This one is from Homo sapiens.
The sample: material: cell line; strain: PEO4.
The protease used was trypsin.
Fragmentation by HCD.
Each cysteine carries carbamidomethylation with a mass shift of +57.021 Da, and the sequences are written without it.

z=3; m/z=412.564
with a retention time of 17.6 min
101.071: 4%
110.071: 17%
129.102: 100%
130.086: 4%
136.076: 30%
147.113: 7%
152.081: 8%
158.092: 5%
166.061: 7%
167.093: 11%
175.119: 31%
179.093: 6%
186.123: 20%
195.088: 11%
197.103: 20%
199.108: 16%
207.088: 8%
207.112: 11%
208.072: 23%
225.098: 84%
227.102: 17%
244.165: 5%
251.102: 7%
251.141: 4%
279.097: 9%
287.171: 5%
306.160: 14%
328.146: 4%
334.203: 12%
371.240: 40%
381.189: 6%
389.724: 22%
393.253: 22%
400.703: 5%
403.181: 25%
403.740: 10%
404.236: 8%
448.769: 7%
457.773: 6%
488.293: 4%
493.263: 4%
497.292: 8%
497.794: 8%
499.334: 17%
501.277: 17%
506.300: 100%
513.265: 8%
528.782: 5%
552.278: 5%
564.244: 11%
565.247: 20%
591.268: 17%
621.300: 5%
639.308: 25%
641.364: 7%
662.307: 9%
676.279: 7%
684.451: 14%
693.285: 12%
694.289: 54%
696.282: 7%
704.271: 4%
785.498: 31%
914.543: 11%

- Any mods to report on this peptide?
  No, none.

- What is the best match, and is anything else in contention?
  SHPETGKKPVR 0.99

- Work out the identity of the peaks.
  immonium H 110.071 | y1-NH3 158.092 | y1 175.119 | y3^2 186.123 | a2 197.103 | int(PE-CO) 199.108 | b2-H2O 207.088 | b2 225.098 | int(PE) 227.102 | int(TGK) 287.171 | y3 371.240 | y7^2 393.253 | y8-H2O^2 448.769 | y8^2 457.773 | y9-H2O^2 497.292 | y9-H2O^2+i 497.794 | y4 499.334 | y9^2 506.300 | int(PETGK) 513.265 | int(PETGKK) 641.364 | y6 684.451 | y7 785.498 | y8 914.543

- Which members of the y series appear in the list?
  y1, y3, y4, y6, y7, y8 and y9.

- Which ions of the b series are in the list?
  b2.

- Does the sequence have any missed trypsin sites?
  1 skipped, after K7.

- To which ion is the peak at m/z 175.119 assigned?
  At m/z 175.119 the ion is y1, which denotes the last residue (R), charge 1+.